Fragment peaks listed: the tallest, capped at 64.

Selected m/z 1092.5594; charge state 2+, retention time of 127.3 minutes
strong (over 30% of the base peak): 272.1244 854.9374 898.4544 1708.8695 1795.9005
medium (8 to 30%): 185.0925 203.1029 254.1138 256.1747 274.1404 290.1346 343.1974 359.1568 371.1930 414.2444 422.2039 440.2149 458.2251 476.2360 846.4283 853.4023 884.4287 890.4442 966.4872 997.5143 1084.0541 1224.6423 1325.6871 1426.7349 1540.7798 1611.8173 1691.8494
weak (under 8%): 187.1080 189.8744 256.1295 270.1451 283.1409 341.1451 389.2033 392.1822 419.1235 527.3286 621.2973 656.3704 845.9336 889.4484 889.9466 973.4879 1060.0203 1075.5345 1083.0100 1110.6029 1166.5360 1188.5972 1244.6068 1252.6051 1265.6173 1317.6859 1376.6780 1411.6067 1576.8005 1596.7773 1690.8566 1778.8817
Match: TTSVSPANTTNLLC(+125.05)EISATK(+8.01) [very high, 99%]
Formula: C85[13C]6H154N22[15N]2O35S
Precursor mass error: +7.8 ppm
Share of listed intensity explained: 75%
Backbone bonds with an ion: 16 of 19
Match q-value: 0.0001
Source protein: GTPase-GDP dissociation stimulator vimar (vimar, A1Z6S7)
Residues: 15-34
Organism: Drosophila melanogaster
Order not fixed by the main ion series: S17-A18, T19-K20
Labelled peaks:
b2-18	185.0925
SV internal	187.1080
b2	203.1029
SPA internal	256.1295
y2	256.1747
b3-18	272.1244
SVS internal	274.1404
PAN internal	283.1409
b3	290.1346
b4-18	371.1930
b4	389.2033
y4	414.2444
b5-18	458.2251
b5	476.2360
y5	527.3286
y6	656.3704
y15-18^2	845.9336
y15-17^2	846.4283
y15^2	854.9374
y7	884.4287
y16-18^2	889.4484
y16-17^2	889.9466
y16-17^2 isotope	890.4442
y16^2	898.4544
y8	997.5143
y9	1110.6029
y10	1224.6423
y11	1325.6871
y12	1426.7349
y13	1540.7798
y14	1611.8173
y15-18	1690.8566
y15-17	1691.8494
y15	1708.8695
y16-17	1778.8817
y16	1795.9005

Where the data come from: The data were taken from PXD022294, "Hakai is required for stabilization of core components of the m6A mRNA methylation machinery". The biological source of the sample is Drosophila melanogaster. Digestion protease: trypsin. Peptides were fragmented with HCD and the spectra were recorded on Q Exactive Plus.